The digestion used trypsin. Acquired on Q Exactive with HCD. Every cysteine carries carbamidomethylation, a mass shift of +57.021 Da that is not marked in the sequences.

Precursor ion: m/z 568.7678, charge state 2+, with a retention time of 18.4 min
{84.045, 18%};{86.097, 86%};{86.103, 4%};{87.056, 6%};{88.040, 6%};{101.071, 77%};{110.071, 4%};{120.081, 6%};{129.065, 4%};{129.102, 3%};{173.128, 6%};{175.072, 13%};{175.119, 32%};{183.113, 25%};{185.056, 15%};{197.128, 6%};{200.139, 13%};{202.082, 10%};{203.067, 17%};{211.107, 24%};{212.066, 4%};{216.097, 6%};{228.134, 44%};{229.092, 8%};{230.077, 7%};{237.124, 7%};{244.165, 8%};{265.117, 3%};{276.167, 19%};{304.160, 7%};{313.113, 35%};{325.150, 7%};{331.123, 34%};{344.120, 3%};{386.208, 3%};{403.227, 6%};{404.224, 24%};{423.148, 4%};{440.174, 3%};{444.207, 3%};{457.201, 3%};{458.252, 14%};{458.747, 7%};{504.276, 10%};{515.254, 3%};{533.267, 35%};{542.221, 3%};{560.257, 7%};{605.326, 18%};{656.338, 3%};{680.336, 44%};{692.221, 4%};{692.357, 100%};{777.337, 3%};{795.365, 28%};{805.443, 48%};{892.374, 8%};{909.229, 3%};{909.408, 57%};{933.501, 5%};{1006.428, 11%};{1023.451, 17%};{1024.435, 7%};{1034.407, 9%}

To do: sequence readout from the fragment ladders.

A precursor at m/z 568.7678 with charge 2+ means a neutral mass of 1135.521 Da.

Here is the y series, read from the C-terminus and starting from water plus a proton (19.018):
y1 175.119: +156.101 = R
y2 276.167: +101.048 = T
y3 404.224: +128.057 = Q
y4 533.267: +129.043 = E
y5 680.336: +147.069 = F
y6 795.365: +115.029 = D
y7 909.408: +114.043 = N
y8 1023.451: +114.043 = N
Last y ion to MH+: 113.08 = L/I

b ions, from the N-terminus, starting at a proton (1.007):
b2 228.134: +227.127 = possibly A + R, or L/I + N, or Q + V (order not shown)
b4 457.201: +229.067 = possibly D + N (order not shown)

Match: LNNDFEQTR, calculated mass 1135.526 Da. Caveat: nothing in these steps tells L from I.

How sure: near certain
Peaks accounted for:
175.119,y1
276.167,y2
404.224,y3
533.267,y4
680.336,y5
795.365,y6
909.408,y7
1023.451,y8
228.134,b2
457.201,b4
515.254,y4-H2O
892.374,y7-NH3
1006.428,y8-NH3
211.107,b2-NH3
325.150,b3-NH3
440.174,b4-NH3
200.139,a2
560.257,parent-NH3^2
202.082,int(ND-CO)
229.092,int(NN)
230.077,int(ND)
344.120,int(NND)
84.045,Imm-E-H2O
86.097,Imm-L/I
87.056,Imm-N
88.040,Imm-D
101.071,Imm-Q
120.081,Imm-F
Looks chimeric with: DSQISTTVER, 2+, precursor 568.28. Ions: b2 203.067, y2 304.160, b3 331.123, y3 403.227, b4 444.207, y4 504.276, y5 605.326, y6 692.357, y7 805.443, y8 933.501